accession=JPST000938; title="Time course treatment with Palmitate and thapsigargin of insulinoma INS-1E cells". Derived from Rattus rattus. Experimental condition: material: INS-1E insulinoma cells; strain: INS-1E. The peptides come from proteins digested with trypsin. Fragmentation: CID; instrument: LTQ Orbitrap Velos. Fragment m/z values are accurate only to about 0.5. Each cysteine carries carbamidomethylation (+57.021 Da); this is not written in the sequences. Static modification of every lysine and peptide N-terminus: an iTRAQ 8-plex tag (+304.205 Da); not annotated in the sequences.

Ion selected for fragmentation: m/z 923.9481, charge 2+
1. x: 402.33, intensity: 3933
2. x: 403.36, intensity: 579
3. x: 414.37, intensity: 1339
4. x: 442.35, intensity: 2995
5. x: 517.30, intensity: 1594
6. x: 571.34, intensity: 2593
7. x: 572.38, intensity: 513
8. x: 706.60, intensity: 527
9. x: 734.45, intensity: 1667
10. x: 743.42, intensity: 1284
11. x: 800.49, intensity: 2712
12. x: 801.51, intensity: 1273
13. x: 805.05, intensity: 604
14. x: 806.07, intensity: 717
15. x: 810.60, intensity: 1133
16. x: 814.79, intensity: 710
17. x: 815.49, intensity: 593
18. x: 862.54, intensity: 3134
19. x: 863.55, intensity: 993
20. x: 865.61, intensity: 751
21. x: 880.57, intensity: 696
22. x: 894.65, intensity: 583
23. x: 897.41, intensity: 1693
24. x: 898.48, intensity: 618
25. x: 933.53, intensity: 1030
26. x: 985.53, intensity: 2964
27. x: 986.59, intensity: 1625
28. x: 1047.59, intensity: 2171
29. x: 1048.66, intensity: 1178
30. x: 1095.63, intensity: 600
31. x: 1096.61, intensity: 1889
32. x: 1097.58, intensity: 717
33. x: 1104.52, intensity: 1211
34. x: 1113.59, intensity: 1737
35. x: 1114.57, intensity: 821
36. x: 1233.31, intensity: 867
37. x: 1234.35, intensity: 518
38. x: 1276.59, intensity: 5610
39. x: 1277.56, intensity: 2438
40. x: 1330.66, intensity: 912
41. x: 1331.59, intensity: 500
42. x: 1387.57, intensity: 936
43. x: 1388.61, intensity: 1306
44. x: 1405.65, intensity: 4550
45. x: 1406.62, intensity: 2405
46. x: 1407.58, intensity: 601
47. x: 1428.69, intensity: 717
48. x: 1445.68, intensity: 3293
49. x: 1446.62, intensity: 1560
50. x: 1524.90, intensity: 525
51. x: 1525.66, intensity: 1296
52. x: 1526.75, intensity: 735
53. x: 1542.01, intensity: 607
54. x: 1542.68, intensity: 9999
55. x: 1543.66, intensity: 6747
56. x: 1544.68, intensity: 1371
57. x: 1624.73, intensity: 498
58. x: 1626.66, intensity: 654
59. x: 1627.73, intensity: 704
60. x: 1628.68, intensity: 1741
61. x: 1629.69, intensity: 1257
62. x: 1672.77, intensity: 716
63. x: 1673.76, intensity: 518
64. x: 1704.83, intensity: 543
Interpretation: HEYQANGPEDLNR (confidence 99%)
Modified residues: only the fixed ones
Elemental formula: C71[13C]7H119N24[15N]O27
Precursor mass error: -5.2 ppm
Bonds covered: 10 of 12
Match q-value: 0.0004
Observed mass: 1845.882 Da
Assignments:
y3 402.33
y4 517.30
y6 743.42
y7 800.49
y9 985.53
y10 1113.59
y11 1276.59
y12 1405.65
b1 442.35
b2 571.34
b3 734.45
b4 862.54
b5 933.53
b6 1047.59
b7 1104.52
b9 1330.66
b10 1445.68
b12 1672.77
y8-NH3 897.41
y10-H2O 1095.63
y10-NH3 1096.61
y12-NH3 1388.61
b10-NH3 1428.69
a1 414.37
y3 isotope 403.36
b2 isotope 572.38
y7 isotope 801.51
b4 isotope 863.55
y8-NH3 isotope 898.48
y9 isotope 986.59
b6 isotope 1048.66
y10-NH3 isotope 1097.58
y10 isotope 1114.57
y11 isotope 1277.56
b9 isotope 1331.59
y12 isotope 1406.62
b10 isotope 1446.62
b12 isotope 1673.76